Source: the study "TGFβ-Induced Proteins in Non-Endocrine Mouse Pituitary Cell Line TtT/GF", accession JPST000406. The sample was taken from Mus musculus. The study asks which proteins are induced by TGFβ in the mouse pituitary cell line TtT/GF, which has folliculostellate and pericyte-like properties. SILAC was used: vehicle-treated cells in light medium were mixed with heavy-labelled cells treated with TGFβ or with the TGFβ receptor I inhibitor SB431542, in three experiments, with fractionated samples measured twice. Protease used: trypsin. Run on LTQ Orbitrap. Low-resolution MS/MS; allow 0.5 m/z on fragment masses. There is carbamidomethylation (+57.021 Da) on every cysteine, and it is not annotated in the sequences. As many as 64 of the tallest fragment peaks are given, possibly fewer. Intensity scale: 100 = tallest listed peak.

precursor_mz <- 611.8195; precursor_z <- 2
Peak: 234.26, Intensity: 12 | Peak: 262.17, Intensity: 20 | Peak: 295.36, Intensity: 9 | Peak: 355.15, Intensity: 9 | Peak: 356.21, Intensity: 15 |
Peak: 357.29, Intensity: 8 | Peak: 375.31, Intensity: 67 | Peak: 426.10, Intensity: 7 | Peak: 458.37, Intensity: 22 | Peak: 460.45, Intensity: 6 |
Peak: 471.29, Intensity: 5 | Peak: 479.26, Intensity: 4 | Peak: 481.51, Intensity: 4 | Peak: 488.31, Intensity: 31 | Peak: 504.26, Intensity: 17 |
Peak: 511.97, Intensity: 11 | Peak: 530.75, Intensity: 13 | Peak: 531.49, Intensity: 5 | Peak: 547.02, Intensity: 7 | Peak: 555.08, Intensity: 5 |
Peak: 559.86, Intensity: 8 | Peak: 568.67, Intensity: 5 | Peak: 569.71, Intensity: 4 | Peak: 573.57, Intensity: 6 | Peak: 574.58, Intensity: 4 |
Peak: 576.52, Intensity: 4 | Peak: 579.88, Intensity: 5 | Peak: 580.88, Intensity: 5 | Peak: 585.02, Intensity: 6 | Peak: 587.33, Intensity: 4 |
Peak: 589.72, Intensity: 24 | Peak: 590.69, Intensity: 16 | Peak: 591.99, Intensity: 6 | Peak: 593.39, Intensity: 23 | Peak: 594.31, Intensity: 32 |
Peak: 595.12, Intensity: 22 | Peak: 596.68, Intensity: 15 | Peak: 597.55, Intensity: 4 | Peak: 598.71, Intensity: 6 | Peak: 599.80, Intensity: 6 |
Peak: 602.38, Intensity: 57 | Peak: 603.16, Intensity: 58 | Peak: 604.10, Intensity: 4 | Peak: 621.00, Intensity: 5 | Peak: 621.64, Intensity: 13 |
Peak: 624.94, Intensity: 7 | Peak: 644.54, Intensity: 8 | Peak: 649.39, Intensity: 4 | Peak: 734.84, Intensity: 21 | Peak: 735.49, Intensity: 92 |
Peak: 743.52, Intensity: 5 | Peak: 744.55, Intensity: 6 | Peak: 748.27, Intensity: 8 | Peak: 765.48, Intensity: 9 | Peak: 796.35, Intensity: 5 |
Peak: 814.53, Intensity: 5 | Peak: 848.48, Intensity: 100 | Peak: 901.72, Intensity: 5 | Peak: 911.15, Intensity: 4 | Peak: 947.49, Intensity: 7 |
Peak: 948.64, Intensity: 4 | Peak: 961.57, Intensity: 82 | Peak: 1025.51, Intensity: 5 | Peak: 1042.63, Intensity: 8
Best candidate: NFLINYYNR[Label:13C(6)] - 99%
Elemental formula: C51[13C]6H81N15O15 | Calculated monoisotopic mass: 1221.6238 Da | Precursor error: +0.5 ppm | Backbone bonds with an ion: 7 of 8 | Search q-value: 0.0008 | Taxon: Mus musculus | Neutral mass: 1221.624 Da
Peak labels:
295.36: y2+
458.37: y3+
735.49: y5+
848.48: y6+
961.57: y7+
481.51: y7++
262.17: b2+
375.31: b3+
488.31: b4+
602.38: b5+
765.48: b6+
1042.63: b8+
471.29: b4-NH3+
1025.51: b8-NH3+
234.26: a2+
603.16: parent-H2O++